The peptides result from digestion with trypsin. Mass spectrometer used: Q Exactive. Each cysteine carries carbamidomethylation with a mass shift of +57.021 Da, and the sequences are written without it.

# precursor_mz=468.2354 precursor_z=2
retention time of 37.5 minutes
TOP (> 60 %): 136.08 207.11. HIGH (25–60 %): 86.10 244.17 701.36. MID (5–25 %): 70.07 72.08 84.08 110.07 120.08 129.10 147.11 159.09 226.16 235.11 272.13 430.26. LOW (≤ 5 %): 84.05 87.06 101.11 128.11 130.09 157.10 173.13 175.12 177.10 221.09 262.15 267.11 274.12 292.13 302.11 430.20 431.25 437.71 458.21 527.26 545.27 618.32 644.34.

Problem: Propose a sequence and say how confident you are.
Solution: AYGVDWPK (99%)

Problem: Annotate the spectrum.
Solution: 136.08 -> imm. Y | 207.11 -> a2 | 244.17 -> y2 | 701.36 -> y6 | 159.09 -> imm. W | 70.07 -> imm. P | 129.10 -> y1-18 | 72.08 -> imm. V | 84.08 -> imm. K-17 | 147.11 -> y1 | 235.11 -> b2 | 226.16 -> y2-18 | 272.13 -> internal GVD | 545.27 -> y4 | 130.09 -> y1-17 | 292.13 -> b3 | 274.12 -> b3-18 | 157.10 -> internal GV | 644.34 -> y5 | 458.21 -> internal GVDW | 101.11 -> imm. K | 302.11 -> internal DW | 221.09 -> internal YG | 527.26 -> y4-18

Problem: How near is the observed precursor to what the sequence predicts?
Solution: Taking 468.2347 as the calculated m/z, the error equals +1.5 ppm.